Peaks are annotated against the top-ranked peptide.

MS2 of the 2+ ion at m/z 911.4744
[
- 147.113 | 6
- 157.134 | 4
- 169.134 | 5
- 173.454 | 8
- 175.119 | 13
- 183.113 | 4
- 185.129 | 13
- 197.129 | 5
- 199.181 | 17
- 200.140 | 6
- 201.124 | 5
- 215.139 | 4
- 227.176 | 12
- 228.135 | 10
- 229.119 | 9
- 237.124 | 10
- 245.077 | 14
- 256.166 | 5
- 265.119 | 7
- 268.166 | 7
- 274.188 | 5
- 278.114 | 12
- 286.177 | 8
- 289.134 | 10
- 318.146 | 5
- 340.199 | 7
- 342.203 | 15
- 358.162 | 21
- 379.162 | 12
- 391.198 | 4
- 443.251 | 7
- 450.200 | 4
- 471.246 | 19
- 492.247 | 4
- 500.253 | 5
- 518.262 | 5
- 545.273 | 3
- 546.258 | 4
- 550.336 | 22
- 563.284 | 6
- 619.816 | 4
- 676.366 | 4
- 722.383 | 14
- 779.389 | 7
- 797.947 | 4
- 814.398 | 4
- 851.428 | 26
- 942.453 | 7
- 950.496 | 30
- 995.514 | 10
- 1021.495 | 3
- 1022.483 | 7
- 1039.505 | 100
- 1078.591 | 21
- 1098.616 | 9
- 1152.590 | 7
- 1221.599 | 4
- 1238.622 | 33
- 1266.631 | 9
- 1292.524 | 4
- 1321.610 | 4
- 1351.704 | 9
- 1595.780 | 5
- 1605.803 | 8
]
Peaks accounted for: 175.119: y1+, 199.181: a2+, 227.176: b2+, 274.188: y2+, 342.203: b3+, 358.162: LDE internal, 443.251: a4+, 471.246: b4+, 550.336: y4+, 619.816: y10++, 722.383: y6+, 851.428: y7+, 950.496: y8+, 1078.591: y9+, 1221.599: y10-NH3+, 1238.622: y10+, 1351.704: y11+, 1595.780: y13+
Best hit: LLDEIC[Carbamidomethyl]KVEGDYIVR (firm, 99%)
Modified residues: carbamidomethylation on C6; Share of listed intensity explained: 41%; Cleavages seen: 11 of 14; Protein match: tRNA-2-methylthio-N(6)-dimethylallyladenosine synthase (miaB, Q8RG43); Residues: 216-230

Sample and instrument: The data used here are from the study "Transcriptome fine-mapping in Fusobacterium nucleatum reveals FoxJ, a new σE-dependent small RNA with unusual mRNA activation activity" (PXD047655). Sampled organism(s): Fusobacterium nucleatum subsp. nucleatum ATCC 23726. Conditions of this sample: strain: ATCC 23726; material: cells; genome: NZ_CP028109.1. Proteolysis was carried out with trypsin. MS instrument: Orbitrap Fusion | fragmentation: HCD.